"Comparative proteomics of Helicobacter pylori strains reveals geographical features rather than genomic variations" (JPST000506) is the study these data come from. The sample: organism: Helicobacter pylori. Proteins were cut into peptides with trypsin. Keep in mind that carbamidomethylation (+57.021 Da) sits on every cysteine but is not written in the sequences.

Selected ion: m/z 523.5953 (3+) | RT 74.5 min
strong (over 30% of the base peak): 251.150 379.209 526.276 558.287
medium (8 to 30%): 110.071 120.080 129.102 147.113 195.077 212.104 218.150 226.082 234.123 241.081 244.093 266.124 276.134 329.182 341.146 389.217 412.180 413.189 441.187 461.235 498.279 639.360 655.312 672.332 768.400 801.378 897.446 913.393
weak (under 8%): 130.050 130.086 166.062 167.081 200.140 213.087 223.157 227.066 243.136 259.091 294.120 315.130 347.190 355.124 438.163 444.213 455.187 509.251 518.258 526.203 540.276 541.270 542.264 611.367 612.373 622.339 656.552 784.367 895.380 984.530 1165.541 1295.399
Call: IHQFLEENPNEAK
Reliability: 0.99
Close rivals: none
Formula: C69H105N19O23
Explained intensity: 84%
Bonds covered: 11 of 12
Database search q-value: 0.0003
Organism: Helicobacter pylori
Stretches of unproven order: I1-H2
Peak annotations:
  110.07 H immonium
  120.08 F immonium
  129.10 y1-H2O
  130.09 y1-NH3
  147.11 y1
  200.14 y2-H2O
  212.10 internal NP
  218.15 y2
  223.16 a2
  226.08 internal EN-H2O
  241.08 internal EE-H2O
  243.14 internal LE
  244.09 internal EN
  251.15 b2
  259.09 internal EE
  266.12 internal HQ
  276.13 internal QF
  315.13 internal NEA
  329.18 y3-H2O
  341.15 internal ENP
  347.19 y3
  379.21 b3
  389.22 internal QFL
  412.18 internal PNEA
  444.21 y4-NH3
  455.19 internal ENPN
  461.24 y4
  498.28 a4
  509.25 b4-NH3
  518.26 internal QFLE
  526.28 b4
  540.28 y5-H2O
  558.29 y5
  611.37 a5
  622.34 b5-NH3
  639.36 b5
  672.33 y6
  768.40 b6
  801.38 y7
  897.45 b7
  913.39 y8-NH3